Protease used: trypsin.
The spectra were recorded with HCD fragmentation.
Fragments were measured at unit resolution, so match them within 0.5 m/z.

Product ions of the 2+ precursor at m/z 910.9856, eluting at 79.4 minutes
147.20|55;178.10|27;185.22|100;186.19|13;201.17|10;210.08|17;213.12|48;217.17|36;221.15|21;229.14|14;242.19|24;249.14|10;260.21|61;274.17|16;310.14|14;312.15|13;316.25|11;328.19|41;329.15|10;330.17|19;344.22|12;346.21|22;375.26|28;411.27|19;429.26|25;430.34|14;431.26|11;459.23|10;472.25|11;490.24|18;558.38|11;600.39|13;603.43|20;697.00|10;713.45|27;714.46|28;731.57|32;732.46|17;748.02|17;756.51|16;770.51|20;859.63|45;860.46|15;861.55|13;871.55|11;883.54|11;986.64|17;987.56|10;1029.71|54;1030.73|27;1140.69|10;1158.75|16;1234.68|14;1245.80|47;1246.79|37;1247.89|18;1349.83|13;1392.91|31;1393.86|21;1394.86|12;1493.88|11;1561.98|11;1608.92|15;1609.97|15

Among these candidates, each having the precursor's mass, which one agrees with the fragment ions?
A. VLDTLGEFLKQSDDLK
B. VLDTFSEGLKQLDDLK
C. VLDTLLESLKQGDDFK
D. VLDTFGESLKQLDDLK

Choose B, VLDTFSEGLKQLDDLK.

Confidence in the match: high
Interpreted peaks: 185.22 a2, 260.21 y2, 147.20 y1, 1029.71 y9, 213.12 b2, 1245.80 y11, 859.63 y7, 328.19 b3, 1246.79 y11 isotope, 731.57 y6, 1392.91 y12, 375.26 y3, 714.46 y6-17, 1030.73 y9 isotope, 713.45 y6-18, 429.26 b4, 242.19 y2-18, 1393.86 y12 isotope, 603.43 y5, 411.27 b4-18, 490.24 y4, 732.46 y6 isotope, 1158.75 y10, 1609.97 y14 isotope, 1608.92 y14, 860.46 y7 isotope, 310.14 b3-18, 472.25 y4-18, 558.38 b5-18, 1561.98 b14, 1493.88 y13, 1140.69 y10-18, 697.00 y12^2